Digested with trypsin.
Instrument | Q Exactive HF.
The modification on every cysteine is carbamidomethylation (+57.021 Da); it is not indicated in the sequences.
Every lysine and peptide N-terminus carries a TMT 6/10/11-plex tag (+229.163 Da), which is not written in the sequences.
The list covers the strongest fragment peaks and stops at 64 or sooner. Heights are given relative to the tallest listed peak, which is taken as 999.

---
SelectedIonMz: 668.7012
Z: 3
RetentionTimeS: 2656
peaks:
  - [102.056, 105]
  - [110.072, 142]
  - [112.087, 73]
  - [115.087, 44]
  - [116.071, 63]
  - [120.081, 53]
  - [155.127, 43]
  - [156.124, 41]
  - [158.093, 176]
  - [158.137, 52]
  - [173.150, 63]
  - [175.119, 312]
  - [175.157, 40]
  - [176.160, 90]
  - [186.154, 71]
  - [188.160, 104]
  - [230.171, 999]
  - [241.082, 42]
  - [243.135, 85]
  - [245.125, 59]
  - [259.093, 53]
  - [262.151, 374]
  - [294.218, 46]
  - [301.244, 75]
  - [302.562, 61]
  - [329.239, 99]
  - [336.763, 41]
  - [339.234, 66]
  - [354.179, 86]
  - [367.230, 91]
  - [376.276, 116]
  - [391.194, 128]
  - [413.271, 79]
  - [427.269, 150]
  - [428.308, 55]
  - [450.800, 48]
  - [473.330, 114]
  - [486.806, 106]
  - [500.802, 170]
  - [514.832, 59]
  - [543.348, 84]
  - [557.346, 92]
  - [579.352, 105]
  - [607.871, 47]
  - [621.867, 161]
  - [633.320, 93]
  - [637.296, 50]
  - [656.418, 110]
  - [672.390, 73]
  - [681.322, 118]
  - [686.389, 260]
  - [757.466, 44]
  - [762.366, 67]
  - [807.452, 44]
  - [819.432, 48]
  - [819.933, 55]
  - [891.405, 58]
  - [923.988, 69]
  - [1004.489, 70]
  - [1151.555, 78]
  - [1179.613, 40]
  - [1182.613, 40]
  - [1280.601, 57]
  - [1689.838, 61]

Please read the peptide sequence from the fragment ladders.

Precursor: m/z 668.7012; charge: 3+; neutral mass: 2003.082 Da.

For the y series, read from the C-terminus and start from water plus a proton (19.018):
y1 175.119: +156.101 = R
y2 262.151: +87.032 = S
y3 391.194: +129.043 = E
y5 633.320: +242.126 = a mass that would fit E + L/I
y6 762.366: +129.046 = E
y7 891.405: +129.039 = E
y8 1004.489: +113.084 = L/I
y9 1151.555: +147.066 = F
y10 1280.601: +129.046 = E
Delta (MH+ - last y): 723.49 = a mass that would fit H + K(+229.16), after taking off the terminal +229.16

So far the sequence reads <gap 723.49>EFLEE<gap 242.126>ESR, with masses in place of the unread parts. Mass does not tell L from I, so L stands for either.

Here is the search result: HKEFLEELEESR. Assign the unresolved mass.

723.49 Da is [TMT6plex]-HK[TMT6plex], whose residues add up to 723.480.
242.126 Da is LE, whose residues add up to 242.127.
Whole peptide: calculated 2003.073 Da, measured 2003.082.

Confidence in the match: 0.99
What each peak is: 102.056 is immonium E | 110.072 is immonium H | 112.087 is immonium R-NH3 | 120.081 is immonium F | 158.093 is y1-NH3 | 175.119 is y1 | 230.171 is intact tag | 241.082 is int. EE-H2O | 243.135 is int. LE | 245.125 is y2-NH3 | 259.093 is int. EE | 262.151 is y2 | 339.234 is a1 | 367.230 is b1 | 391.194 is y3 | 427.269 is b3++ | 500.802 is b4++ | 557.346 is b5++ | 621.867 is b6++ | 633.320 is y5 | 686.389 is b7++ | 762.366 is y6 | 807.452 is b9++ | 819.432 is y11++ | 819.933 is y11++ isotope | 891.405 is y7 | 1004.489 is y8 | 1151.555 is y9 | 1280.601 is y10